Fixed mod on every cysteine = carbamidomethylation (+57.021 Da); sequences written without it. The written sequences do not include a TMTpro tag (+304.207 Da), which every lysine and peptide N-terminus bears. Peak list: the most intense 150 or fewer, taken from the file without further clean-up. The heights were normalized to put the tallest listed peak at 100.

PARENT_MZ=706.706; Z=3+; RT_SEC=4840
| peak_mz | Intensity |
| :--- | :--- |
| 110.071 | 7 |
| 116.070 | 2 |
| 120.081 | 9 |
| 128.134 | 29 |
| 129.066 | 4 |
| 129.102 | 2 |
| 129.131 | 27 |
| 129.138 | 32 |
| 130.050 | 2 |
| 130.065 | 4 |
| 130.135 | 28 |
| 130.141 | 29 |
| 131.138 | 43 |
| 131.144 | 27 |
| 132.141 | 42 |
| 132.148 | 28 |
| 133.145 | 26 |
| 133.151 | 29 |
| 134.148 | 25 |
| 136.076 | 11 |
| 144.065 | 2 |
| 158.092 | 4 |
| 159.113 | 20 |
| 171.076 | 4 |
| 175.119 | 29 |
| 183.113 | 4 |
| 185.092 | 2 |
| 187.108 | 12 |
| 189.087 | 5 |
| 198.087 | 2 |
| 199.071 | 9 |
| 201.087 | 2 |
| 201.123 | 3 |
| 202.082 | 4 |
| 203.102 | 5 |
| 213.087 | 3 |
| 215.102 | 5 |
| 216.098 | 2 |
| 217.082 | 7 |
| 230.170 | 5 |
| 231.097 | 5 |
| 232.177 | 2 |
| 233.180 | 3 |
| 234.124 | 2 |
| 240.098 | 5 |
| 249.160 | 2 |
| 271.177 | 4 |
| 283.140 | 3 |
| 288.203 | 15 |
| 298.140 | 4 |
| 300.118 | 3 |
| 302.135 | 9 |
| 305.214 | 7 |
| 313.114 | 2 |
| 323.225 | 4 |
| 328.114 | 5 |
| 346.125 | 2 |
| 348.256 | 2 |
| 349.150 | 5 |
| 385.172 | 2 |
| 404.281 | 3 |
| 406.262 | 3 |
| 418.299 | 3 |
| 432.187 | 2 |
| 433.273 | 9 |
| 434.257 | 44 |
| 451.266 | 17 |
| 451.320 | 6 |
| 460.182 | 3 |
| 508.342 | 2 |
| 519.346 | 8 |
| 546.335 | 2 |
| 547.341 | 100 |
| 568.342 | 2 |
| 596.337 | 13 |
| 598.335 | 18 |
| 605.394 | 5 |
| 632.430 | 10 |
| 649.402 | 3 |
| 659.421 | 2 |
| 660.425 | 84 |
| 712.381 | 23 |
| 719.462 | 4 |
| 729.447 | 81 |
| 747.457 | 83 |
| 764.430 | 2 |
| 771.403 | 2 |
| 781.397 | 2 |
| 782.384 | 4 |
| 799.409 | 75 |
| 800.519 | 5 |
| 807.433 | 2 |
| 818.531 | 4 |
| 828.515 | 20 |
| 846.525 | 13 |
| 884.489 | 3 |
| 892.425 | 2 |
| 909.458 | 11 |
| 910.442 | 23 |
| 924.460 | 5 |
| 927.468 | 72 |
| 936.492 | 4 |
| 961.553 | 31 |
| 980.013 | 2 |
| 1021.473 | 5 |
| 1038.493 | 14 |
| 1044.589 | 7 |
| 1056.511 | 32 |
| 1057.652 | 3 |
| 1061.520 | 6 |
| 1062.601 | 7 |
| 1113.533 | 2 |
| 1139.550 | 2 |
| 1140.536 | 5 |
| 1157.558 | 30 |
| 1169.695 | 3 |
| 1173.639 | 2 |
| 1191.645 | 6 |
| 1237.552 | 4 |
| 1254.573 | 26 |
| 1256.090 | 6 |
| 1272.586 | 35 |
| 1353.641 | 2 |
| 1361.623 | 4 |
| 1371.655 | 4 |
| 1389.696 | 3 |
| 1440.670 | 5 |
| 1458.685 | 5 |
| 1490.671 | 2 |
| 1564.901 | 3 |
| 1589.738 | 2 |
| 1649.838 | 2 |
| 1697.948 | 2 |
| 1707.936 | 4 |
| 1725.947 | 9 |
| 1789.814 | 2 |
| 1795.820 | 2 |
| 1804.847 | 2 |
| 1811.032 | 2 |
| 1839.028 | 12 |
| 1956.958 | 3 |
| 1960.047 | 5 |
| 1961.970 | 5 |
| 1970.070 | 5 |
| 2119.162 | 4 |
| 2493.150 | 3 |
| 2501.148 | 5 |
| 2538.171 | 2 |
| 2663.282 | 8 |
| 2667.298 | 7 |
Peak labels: 120.081 (imm. F) | 128.134 (reporter) | 129.131 (reporter) | 129.138 (reporter) | 130.135 (reporter) | 130.141 (reporter) | 131.138 (reporter) | 131.144 (reporter) | 132.141 (reporter) | 132.148 (reporter) | 133.145 (reporter) | 133.151 (reporter) | 134.148 (reporter) | 136.076 (imm. Y) | 158.092 (y1-17) | 159.113 (int SV-28) | 175.119 (y1) | 183.113 (int IS-18) | 187.108 (int SV) | 189.087 (int DT-28) | 198.087 (int QS-18) | 199.071 (int DT-18) | 201.123 (int IS) | 202.082 (int SN) | 203.102 (int TE-28) | 213.087 (int TE-18) | 215.102 (int VD) | 216.098 (int QS) | 217.082 (int DT) | 231.097 (int TE) | 271.177 (y2-17) | 288.203 (y2) | 302.135 (int SVD) | 305.214 (cleaved tag) | 328.114 (int DTE-18) | 346.125 (int DTE) | 349.150 (int SNF) | 406.262 (a1) | 434.257 (b1) | 451.266 (y3) | 519.346 (a2) | 547.341 (b2) | 598.335 (y4) | 632.430 (a3) | 660.425 (b3) | 712.381 (y5) | 719.462 (a4) | 729.447 (b4-18) | 747.457 (b4) | 781.397 (y6-18) | 782.384 (y6-17) | 799.409 (y6) | 818.531 (a5) | 828.515 (b5-18) | 846.525 (b5) | 909.458 (y7-18) | 910.442 (y7-17) | 927.468 (y7) | 961.553 (b6) | 1038.493 (y8-18) | 1044.589 (b7-18) | 1056.511 (y8) | 1062.601 (b7) | 1139.550 (y9-18) | 1140.536 (y9-17) | 1157.558 (y9) | 1173.639 (b8-18) | 1191.645 (b8) | 1254.573 (y10-18) | 1272.586 (y10) | 1353.641 (y11-18) | 1371.655 (y11) | 1389.696 (b10-17) | 1440.670 (y12-18) | 1458.685 (y12) | 1649.838 (b12-18)
Hits:
#1 ELISVDTEQSNFYLR | 0.99
PTMs: only the fixed ones
Formula: C88[13C]7H149N21[15N]2O31
Monoisotopic mass: 2117.0965 Da
Matched intensity: 84%
Backbone bonds with an ion: 14 of 14
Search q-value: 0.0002
Protein match: Ceruloplasmin (Cp, P13635)
Species: Rattus norvegicus
Neutral mass: 2117.096 Da
Order not shown by the fragments: none
Likely co-fragmented peptide: QYPWGVAEVENGEHCDFTILR/4 at m/z 706.85, with 596.337 (b2) | 649.402 (y5) | 764.430 (y6) | 924.460 (y7) | 936.492 (b5) | 1061.520 (y8) | 1361.623 (y11) | 1490.671 (y12) | 1589.738 (y13) | 1789.814 (y15)

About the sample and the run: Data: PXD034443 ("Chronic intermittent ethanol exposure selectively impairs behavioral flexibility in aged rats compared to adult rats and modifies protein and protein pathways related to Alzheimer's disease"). Sampled organism(s): Rattus norvegicus. Sample details: material: hippocampus; time: aged (70 weeks old at start); tmt mix: ethanol gavage and water gavage rats; fraction: 21. The protease used was trypsin. Instrument of acquisition: Q Exactive HF.